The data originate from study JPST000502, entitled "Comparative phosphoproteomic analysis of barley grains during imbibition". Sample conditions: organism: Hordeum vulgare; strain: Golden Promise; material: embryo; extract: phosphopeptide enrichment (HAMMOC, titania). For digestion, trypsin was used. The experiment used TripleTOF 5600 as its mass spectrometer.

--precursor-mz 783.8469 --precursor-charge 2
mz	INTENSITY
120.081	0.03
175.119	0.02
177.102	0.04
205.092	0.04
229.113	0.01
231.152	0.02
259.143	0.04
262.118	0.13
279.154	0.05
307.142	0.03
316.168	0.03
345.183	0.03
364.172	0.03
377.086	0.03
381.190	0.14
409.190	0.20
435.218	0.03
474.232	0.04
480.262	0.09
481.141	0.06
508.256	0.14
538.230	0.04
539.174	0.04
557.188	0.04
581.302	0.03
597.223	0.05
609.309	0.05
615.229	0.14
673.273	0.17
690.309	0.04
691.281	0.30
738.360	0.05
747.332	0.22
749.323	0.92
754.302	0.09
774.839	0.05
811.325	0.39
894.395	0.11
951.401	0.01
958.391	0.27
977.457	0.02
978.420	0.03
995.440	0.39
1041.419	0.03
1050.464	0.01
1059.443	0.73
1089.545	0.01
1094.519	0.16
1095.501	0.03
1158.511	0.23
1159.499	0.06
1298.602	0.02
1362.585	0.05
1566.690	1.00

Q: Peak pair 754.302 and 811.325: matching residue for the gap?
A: They sit 57.023 apart, and that matches glycine (G) (residue mass 57.021).

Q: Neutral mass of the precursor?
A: 1565.679 Da [(m/z − 1.00728) × 2].

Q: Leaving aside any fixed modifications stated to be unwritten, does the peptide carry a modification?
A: Yes, it is modified: oxidation on M13.

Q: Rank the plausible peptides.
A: GFGFVTFGSEESM[Oxidation]R (99%)

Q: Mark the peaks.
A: 120.081 [imm(F)] | 175.119 [y1] | 177.102 [a2] | 262.118 [b3] | 381.190 [a4] | 409.190 [b4] | 474.232 [y4-CH4SO] | 480.262 [a5] | 508.256 [b5] | 538.230 [y4] | 609.309 [b6] | 690.309 [y6-CH4SO] | 738.360 [b7-H2O] | 747.332 [y7-CH4SO] | 754.302 [y6] | 774.839 [prec-H2O(2+)] | 811.325 [y7] | 894.395 [y8-CH4SO] | 958.391 [y8] | 995.440 [y9-CH4SO] | 1041.419 [y9-H2O] | 1059.443 [y9] | 1094.519 [y10-CH4SO] | 1158.511 [b11] | 1298.602 [y12-CH4SO] | 1362.585 [y12] | 1566.690 [prec]

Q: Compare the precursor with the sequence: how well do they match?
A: The theoretical m/z is 783.8483, which gives an error of -1.8 ppm.